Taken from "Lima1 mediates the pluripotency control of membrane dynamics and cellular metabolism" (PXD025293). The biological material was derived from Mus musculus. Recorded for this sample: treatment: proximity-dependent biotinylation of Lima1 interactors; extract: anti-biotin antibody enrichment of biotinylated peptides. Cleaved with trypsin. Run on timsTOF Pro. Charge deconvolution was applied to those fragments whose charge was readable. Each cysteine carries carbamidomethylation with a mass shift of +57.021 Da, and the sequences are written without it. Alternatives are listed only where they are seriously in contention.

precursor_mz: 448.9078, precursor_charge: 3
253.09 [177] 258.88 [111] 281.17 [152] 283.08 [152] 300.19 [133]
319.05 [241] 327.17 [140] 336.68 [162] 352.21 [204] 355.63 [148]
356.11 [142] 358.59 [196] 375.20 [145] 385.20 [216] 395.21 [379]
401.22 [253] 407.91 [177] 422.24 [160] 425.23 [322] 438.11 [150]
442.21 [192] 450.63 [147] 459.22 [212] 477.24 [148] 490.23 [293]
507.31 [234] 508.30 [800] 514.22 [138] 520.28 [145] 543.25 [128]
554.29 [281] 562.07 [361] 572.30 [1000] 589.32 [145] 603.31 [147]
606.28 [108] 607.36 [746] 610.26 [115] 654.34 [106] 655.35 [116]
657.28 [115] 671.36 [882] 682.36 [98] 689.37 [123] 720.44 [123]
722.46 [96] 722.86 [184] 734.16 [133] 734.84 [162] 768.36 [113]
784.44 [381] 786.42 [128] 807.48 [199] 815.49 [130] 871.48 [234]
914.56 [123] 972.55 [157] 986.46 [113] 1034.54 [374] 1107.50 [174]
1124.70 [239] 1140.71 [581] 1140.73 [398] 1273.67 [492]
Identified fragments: [(459.22, "y3"), (572.30, "y4"), (671.36, "y5"), (784.44, "y6"), (871.48, "y7"), (1034.54, "y8"), (1273.67, "y11"), (425.23, "y11 3+"), (395.21, "y3-CH4SO"), (508.30, "y4-CH4SO"), (554.29, "y4-H2O"), (654.34, "y5-NH3"), (807.48, "y7-CH4SO"), (543.25, "b6-H2O"), (300.19, "SLV internal"), (490.23, "PAAYS internal"), (603.31, "PAAYSL internal")]
Match: APAAYSLVIM[+15.9949]HR
Probability correct: 99%
Mods: oxidation on M10 | Formula: C60H97N17O16S | Explained intensity: 42% | Bonds covered: 7 of 11 | Protein: Amidophosphoribosyltransferase (Ppat, Q8CIH9) | Protein positions: 180-191 | Organism: Mus musculus | Residues whose order the peaks leave open: P2-A4, M10-R12